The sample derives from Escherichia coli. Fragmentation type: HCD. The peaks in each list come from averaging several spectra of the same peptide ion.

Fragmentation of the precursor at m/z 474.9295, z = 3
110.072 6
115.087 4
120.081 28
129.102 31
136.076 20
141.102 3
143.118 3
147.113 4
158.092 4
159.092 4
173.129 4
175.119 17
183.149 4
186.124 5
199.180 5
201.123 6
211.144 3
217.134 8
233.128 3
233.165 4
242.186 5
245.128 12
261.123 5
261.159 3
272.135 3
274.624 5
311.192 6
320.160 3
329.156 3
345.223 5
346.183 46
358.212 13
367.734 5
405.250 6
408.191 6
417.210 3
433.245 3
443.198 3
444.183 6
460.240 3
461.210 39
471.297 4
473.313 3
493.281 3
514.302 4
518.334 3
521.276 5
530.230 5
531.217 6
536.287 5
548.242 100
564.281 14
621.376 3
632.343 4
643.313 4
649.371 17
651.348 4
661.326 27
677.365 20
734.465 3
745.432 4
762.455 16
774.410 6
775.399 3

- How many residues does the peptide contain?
  The peptide is 12 residues long.

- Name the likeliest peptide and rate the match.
  IKYPFLLSN[+0.9840]GNR, very high

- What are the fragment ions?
  120.081 = imm. F, 136.076 = imm. Y, 158.092 = y1-NH3, 173.129 = internal LS-CO, 175.119 = y1, 201.123 = internal LS, 217.134 = internal PF-CO, 233.128 = internal YP-CO, 233.165 = internal FL-CO, 242.186 = b2, 245.128 = internal PF, 261.123 = internal YP, 261.159 = internal FL, 272.135 = y2-NH3, 274.624 = y5(2+), 329.156 = y3-NH3, 346.183 = y3, 358.212 = internal PFL, 405.250 = b3, 408.191 = internal YPF, 443.198 = y4-H2O, 444.183 = y4-NH3, 461.210 = y4, 471.297 = internal PFLL, 521.276 = internal YPFL, 530.230 = y5-H2O, 531.217 = y5-NH3, 536.287 = internal KYPF, 548.242 = y5, 621.376 = a5, 632.343 = b5-NH3, 643.313 = y6-H2O, 649.371 = b5, 661.326 = y6, 734.465 = a6, 745.432 = b6-NH3, 762.455 = b6, 774.410 = y7

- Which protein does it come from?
  Aminopeptidase N (pepN, P04825), residues 150 to 161.

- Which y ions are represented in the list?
  y1, y3, y4, y5, y6 and y7.